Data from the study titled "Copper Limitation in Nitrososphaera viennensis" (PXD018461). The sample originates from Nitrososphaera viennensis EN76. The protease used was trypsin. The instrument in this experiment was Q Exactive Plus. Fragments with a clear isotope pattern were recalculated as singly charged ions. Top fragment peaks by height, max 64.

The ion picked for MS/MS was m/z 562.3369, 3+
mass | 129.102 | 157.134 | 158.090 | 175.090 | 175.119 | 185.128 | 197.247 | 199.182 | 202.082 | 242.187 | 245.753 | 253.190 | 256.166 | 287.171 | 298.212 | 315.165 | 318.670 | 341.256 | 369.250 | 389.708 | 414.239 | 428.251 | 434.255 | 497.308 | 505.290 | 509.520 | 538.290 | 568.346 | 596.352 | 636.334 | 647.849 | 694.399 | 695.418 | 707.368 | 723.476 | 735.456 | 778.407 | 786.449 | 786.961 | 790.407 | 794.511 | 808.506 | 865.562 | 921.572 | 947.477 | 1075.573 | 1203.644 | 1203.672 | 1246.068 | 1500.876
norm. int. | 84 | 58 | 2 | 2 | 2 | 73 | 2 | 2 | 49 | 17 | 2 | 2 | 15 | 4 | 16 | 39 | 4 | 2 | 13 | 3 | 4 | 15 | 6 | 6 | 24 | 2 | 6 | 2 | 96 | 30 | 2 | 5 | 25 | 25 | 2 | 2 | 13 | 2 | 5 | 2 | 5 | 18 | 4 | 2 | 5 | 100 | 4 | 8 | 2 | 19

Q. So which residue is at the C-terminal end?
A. K, lysine.

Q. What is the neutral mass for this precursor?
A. From (m/z − 1.00728) × 3 we get 1683.989 Da.

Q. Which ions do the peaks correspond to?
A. 434.26 is y3 | 505.29 is y4 | 636.33 is y5 | 318.67 is y5++ | 707.37 is y6 | 778.41 is y7 | 389.71 is y7++ | 1075.57 is y10 | 538.29 is y10++ | 1203.67 is y11 | 694.40 is y13++ | 1500.88 is y14 | 185.13 is b2 | 298.21 is b3 | 369.25 is b4 | 794.51 is b8 | 129.10 is y1-H2O | 157.13 is a2 | 341.26 is a4 | 242.19 is internal IK | 256.17 is internal ALA

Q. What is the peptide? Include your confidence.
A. LALAIKPSLAAMAMRK (0.99)

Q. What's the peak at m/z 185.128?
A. m/z 185.128 is b2: the first 2 residues (LA), charge 1+.

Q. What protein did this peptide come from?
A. Putative anaerobic ribonucleoside-triphosphate reductase (NVIE_020280, A0A060HM85), residues 486 to 501.

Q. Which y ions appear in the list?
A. y3, y4, y5, y6, y7, y10, y11, y13 and y14.

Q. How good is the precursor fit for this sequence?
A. The error is -0.2 ppm, given a calculated m/z of 562.3370.